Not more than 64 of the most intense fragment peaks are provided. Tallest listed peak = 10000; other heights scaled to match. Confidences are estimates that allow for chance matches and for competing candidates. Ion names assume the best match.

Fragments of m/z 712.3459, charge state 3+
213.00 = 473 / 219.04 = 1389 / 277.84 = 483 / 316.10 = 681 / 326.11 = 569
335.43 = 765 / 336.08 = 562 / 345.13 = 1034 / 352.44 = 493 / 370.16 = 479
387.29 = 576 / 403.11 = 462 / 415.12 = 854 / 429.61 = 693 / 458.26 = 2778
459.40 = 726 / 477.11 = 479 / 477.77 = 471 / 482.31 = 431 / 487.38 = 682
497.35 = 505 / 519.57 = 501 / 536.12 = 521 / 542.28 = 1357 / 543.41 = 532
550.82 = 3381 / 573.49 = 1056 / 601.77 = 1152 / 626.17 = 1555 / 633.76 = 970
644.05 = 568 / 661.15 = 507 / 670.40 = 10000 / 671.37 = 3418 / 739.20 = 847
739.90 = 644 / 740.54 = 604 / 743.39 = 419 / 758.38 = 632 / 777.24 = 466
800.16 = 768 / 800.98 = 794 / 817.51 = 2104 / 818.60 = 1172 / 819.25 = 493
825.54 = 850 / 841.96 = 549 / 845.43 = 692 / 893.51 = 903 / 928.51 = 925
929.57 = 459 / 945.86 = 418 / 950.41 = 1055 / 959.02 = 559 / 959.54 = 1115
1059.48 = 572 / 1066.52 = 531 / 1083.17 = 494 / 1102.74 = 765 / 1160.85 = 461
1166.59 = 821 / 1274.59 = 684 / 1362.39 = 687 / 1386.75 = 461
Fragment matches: 345.13 (y(3) +GLR), 458.26 (y(4) +L), 573.49 (y(5) +D), 670.40 (y(6) +P), 817.51 (y(7) +F), 959.02 (y(17)^2+), 219.04 (b(2) +SM), 316.10 (b(3) +P), 928.51 (y(8)-NH3), 950.41 (y(17)-NH3^2+ or y(17)-H2O^2+), 459.40 (y(4) 13C), 671.37 (y(6) 13C), 818.60 (y(7) 13C), 929.57 (y(8)-NH3 13C)
Best match: SMPGMEQTLTNQFPDLGLR
Match confidence: confident
PTMs: none | Mass error: -1.3 ppm | Matched intensity: 43% | Bond coverage: 7 of 18 | Order taken from the database: S1-M2, G4-Q12, G17-R19

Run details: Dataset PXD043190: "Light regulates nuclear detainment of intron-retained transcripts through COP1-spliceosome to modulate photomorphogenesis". Taxon: Arabidopsis thaliana. Recorded for this sample: genotype: DCS6 overexpression (YFP tag); treatment: immunoprecipitation bait DCS6 (YFP tag). For digestion, trypsin was used. Acquired on Orbitrap Fusion with HCD. MS2 resolution: low (0.5 m/z tolerance).